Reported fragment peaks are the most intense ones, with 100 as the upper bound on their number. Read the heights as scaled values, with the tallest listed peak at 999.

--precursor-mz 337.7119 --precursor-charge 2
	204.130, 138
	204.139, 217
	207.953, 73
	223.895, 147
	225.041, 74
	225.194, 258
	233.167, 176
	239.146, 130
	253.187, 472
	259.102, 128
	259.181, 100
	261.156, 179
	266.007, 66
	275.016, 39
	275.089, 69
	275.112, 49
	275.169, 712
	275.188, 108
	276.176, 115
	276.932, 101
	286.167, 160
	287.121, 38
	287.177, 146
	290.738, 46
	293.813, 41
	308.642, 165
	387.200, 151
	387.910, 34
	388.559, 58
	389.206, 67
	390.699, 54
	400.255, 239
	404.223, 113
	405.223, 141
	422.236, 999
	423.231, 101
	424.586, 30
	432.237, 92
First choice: GKITAGK, probability 0.75
Observed mass: 673.409 Da
Marked peaks: 204.13 = y2+, 275.17 = y3+, 400.26 = b4+

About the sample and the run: The sample was sourced from Homo sapiens. Experimental condition: material: esophagogastric junction tissue. Protease: trypsin. Recorded on autoflex.